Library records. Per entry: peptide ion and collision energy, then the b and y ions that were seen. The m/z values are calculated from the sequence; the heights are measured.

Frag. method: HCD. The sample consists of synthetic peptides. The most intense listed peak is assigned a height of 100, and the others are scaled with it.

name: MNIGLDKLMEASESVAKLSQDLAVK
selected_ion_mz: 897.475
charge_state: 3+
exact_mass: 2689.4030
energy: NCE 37
peakList:
  - [147.113, 53, "y1"]
  - [159.113, 17, "y3^2"]
  - [246.091, 100, "b2"]
  - [246.181, 17, "y2"]
  - [317.218, 17, "y3"]
  - [359.175, 16, "b3"]
  - [416.196, 13, "b4"]
  - [430.302, 16, "y4"]
  - [644.307, 16, "b6"]
  - [760.420, 31, "y7"]
  - [873.504, 41, "y8"]
  - [885.486, 17, "b8"]
  - [960.011, 11, "y18^2"]
  - [1001.599, 23, "y9"]
  - [1009.518, 12, "b19^2"]
  - [1072.636, 26, "y10"]
  - [1131.061, 12, "b21^2"]
  - [1145.569, 15, "b10"]
  - [1171.704, 11, "y11"]
  - [1216.606, 11, "b11"]
  - [1258.737, 12, "y12"]

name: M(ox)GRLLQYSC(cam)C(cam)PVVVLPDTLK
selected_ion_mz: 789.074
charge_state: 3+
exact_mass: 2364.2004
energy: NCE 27
peakList:
  - [147.113, 7, "y1"]
  - [358.200, 4, "b6^2"]
  - [361.245, 6, "y3"]
  - [439.731, 13, "b7^2"]
  - [474.249, 10, "b4"]
  - [483.247, 23, "b8^2"]
  - [540.837, 29, "y10^2"]
  - [563.263, 7, "b9^2"]
  - [573.324, 60, "y5"]
  - [587.333, 17, "b5"]
  - [620.852, 18, "y11^2"]
  - [643.278, 21, "b10^2"]
  - [686.408, 49, "y6"]
  - [691.804, 5, "b11^2"]
  - [715.392, 37, "b6"]
  - [741.339, 24, "b12^2"]
  - [785.477, 74, "y7"]
  - [790.873, 8, "b13^2"]
  - [878.455, 27, "b7"]
  - [884.545, 74, "y8"]
  - [965.487, 27, "b8"]
  - [983.614, 12, "y9"]
  - [1080.666, 100, "y10"]
  - [1125.518, 25, "b9"]
  - [1240.697, 12, "y11"]
  - [1285.549, 39, "b10"]

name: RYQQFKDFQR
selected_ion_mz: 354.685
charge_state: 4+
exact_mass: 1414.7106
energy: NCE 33
peakList:
  - [175.119, 71, "y1"]
  - [224.619, 4, "b3^2"]
  - [303.178, 31, "y2"]
  - [320.172, 67, "b2"]
  - [347.188, 12, "y5^2"]
  - [448.230, 32, "b3"]
  - [450.246, 75, "y3"]
  - [565.273, 100, "y4"]
  - [693.368, 33, "y5"]

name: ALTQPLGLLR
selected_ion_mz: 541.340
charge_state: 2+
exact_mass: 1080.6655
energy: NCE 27
peakList:
  - [175.119, 3, "y1"]
  - [185.128, 28, "b2"]
  - [286.176, 10, "b3"]
  - [288.203, 4, "y2"]
  - [334.726, 13, "y6^2"]
  - [398.756, 3, "y7^2"]
  - [401.287, 1, "y3"]
  - [414.235, 4, "b4"]
  - [449.279, 9, "y8^2"]
  - [458.309, 7, "y4"]
  - [505.821, 1, "y9^2"]
  - [511.287, 1, "b5"]
  - [571.393, 3, "y5"]
  - [624.372, 1, "b6"]
  - [668.445, 100, "y6"]
  - [681.393, 1, "b7"]
  - [794.477, 1, "b8"]
  - [796.504, 11, "y7"]
  - [897.552, 16, "y8"]
  - [907.561, 1, "b9"]
  - [1010.636, 1, "y9"]

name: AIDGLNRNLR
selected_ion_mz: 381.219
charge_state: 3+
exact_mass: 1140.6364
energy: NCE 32
peakList:
  - [175.119, 25, "y1"]
  - [185.128, 7, "b2"]
  - [279.677, 1, "y4^2"]
  - [288.203, 4, "y2"]
  - [300.155, 1, "b3"]
  - [336.699, 2, "y5^2"]
  - [393.241, 2, "y6^2"]
  - [402.246, 6, "y3"]
  - [421.751, 100, "y7^2"]
  - [470.261, 5, "b5"]
  - [479.265, 85, "y8^2"]
  - [484.270, 2, "b9^2"]
  - [535.807, 10, "y9^2"]

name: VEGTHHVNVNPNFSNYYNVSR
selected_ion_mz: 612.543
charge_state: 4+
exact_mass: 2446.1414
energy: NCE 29
peakList:
  - [175.119, 6, "y1"]
  - [221.107, 2, "b6^3"]
  - [229.118, 12, "b2"]
  - [238.135, 1, "y4^2"]
  - [262.151, 18, "y2"]
  - [286.140, 1, "b3"]
  - [319.666, 6, "y5^2"]
  - [361.219, 20, "y3"]
  - [363.181, 2, "b10^3"]
  - [380.690, 1, "b7^2"]
  - [387.187, 1, "b4"]
  - [401.198, 8, "y6^2"]
  - [433.546, 5, "b12^3"]
  - [437.712, 12, "b8^2"]
  - [475.262, 84, "y4"]
  - [482.569, 6, "b13^3"]
  - [487.246, 17, "b9^2"]
  - [511.580, 2, "b14^3"]
  - [524.246, 2, "b5"]
  - [544.268, 85, "b10^2"]
  - [575.270, 1, "y9^2"]
  - [592.794, 14, "b11^2"]
  - [603.948, 5, "b16^3"]
  - [632.291, 1, "y10^2"]
  - [638.326, 100, "y5"]
  - [649.815, 64, "b12^2"]
  - [661.305, 5, "b6"]
  - [680.818, 2, "y11^2"]
  - [723.350, 30, "b13^2"]
  - [729.340, 2, "b19^3"]
  - [740.351, 1, "y19^3"]
  - [758.351, 12, "b20^3"]
  - [760.374, 8, "b7"]
  - [766.866, 8, "b14^2"]
  - [801.389, 39, "y6"]
  - [823.887, 14, "b15^2"]
  - [874.417, 5, "b8"]
  - [905.419, 6, "b16^2"]
  - [915.432, 38, "y7"]
  - [973.485, 13, "b9"]
  - [1002.464, 18, "y8"]
  - [1087.528, 27, "b10"]
  - [1149.532, 4, "y9"]
  - [1298.624, 1, "b12"]

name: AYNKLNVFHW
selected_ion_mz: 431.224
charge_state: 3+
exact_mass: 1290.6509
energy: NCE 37
peakList:
  - [205.097, 26, "y1"]
  - [235.108, 7, "b2"]
  - [342.156, 100, "y2"]
  - [472.261, 9, "y7^2"]
  - [477.246, 13, "b4"]
  - [489.224, 35, "y3"]
  - [529.283, 7, "y8^2"]
  - [588.293, 9, "y4"]
  - [590.330, 5, "b5"]
  - [702.336, 29, "y5"]
  - [704.373, 5, "b6"]
  - [815.420, 35, "y6"]
  - [943.515, 9, "y7"]

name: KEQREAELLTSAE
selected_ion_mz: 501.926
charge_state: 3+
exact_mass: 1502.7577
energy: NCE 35
peakList:
  - [148.060, 100, "y1"]
  - [219.098, 24, "y2"]
  - [258.145, 1, "b2"]
  - [306.130, 2, "y3"]
  - [336.177, 1, "b5^2"]
  - [371.696, 2, "b6^2"]
  - [436.217, 20, "b7^2"]
  - [492.759, 66, "b8^2"]
  - [542.305, 1, "b4"]
  - [549.301, 25, "b9^2"]
  - [599.825, 6, "b10^2"]
  - [643.341, 5, "b11^2"]
  - [671.347, 1, "b5"]
  - [678.859, 1, "b12^2"]
  - [742.384, 2, "b6"]
  - [871.427, 9, "b7"]
  - [984.511, 11, "b8"]
  - [1097.595, 5, "b9"]

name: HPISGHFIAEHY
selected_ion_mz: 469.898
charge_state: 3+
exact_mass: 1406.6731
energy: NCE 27
peakList:
  - [182.081, 100, "y1"]
  - [235.119, 10, "b2"]
  - [315.161, 23, "b6^2"]
  - [319.140, 29, "y2"]
  - [388.696, 29, "b7^2"]
  - [445.238, 8, "b8^2"]
  - [480.756, 8, "b9^2"]
  - [492.257, 24, "b5"]
  - [519.220, 22, "y4"]
  - [530.746, 12, "y9^2"]
  - [545.277, 23, "b10^2"]
  - [587.288, 10, "y10^2"]
  - [613.807, 9, "b11^2"]
  - [629.315, 29, "b6"]
  - [632.304, 30, "y5"]
  - [635.814, 59, "y11^2"]
  - [776.384, 7, "b7"]
  - [779.372, 19, "y6"]
  - [1060.485, 10, "y9"]

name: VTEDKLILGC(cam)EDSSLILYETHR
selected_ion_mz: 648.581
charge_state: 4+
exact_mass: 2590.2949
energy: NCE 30
peakList:
  - [175.119, 18, "y1"]
  - [201.123, 41, "b2"]
  - [312.178, 5, "y2"]
  - [353.169, 10, "y5^2"]
  - [400.232, 3, "b7^2"]
  - [409.711, 16, "y6^2"]
  - [413.226, 22, "y3"]
  - [466.253, 13, "y7^2"]
  - [522.795, 6, "y8^2"]
  - [541.587, 7, "y13^3"]
  - [542.268, 43, "y4"]
  - [566.311, 8, "y9^2"]
  - [598.289, 4, "y15^3"]
  - [609.828, 9, "y10^2"]
  - [667.341, 15, "y11^2"]
  - [686.372, 29, "b6"]
  - [705.331, 97, "y5"]
  - [731.862, 22, "y12^2"]
  - [754.719, 6, "y19^3"]
  - [774.367, 8, "b14^2"]
  - [797.734, 16, "y20^3"]
  - [799.456, 33, "b7"]
  - [811.878, 16, "y13^2"]
  - [818.416, 100, "y6"]
  - [831.416, 24, "y21^3"]
  - [840.388, 42, "y14^2"]
  - [896.930, 23, "y15^2"]
  - [912.540, 7, "b8"]
  - [931.500, 41, "y7"]
  - [953.472, 14, "y16^2"]
  - [1010.014, 4, "y17^2"]
  - [1044.584, 7, "y8"]
  - [1131.616, 9, "y9"]

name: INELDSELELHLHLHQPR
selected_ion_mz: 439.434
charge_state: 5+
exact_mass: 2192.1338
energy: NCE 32
peakList:
  - [175.119, 36, "y1"]
  - [228.134, 60, "b2"]
  - [269.148, 22, "y4^2"]
  - [272.172, 41, "y2"]
  - [325.690, 20, "y5^2"]
  - [346.530, 20, "y8^3"]
  - [357.177, 100, "b3"]
  - [384.225, 29, "y9^3"]
  - [394.220, 26, "y6^2"]
  - [400.230, 35, "y3"]
  - [427.239, 10, "y10^3"]
  - [450.762, 38, "y7^2"]
  - [464.933, 30, "y11^3"]
  - [470.261, 16, "b4"]
  - [519.291, 81, "y8^2"]
  - [537.289, 71, "y4"]
  - [575.833, 58, "y9^2"]
  - [585.288, 8, "b5"]
  - [640.355, 61, "y10^2"]
  - [650.373, 43, "y5"]
  - [696.897, 41, "y11^2"]
  - [761.418, 5, "y12^2"]
  - [787.432, 59, "y6"]
  - [900.516, 29, "y7"]
  - [1037.575, 4, "y8"]

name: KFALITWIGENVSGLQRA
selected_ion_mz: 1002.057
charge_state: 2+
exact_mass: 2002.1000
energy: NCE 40
peakList:
  - [246.156, 14, "y2"]
  - [276.171, 17, "b2"]
  - [347.208, 41, "b3"]
  - [374.215, 12, "y3"]
  - [460.292, 51, "b4"]
  - [487.299, 6, "y4"]
  - [544.320, 15, "y5"]
  - [572.309, 4, "y11^2"]
  - [573.376, 23, "b5"]
  - [631.352, 22, "y6"]
  - [674.424, 6, "b6"]
  - [730.421, 15, "y7"]
  - [844.464, 40, "y8"]
  - [860.503, 6, "b7"]
  - [973.506, 12, "y9"]
  - [1030.528, 100, "y10"]
  - [1143.612, 62, "y11"]
  - [1329.691, 39, "y12"]
  - [1430.739, 42, "y13"]
  - [1543.823, 6, "y14"]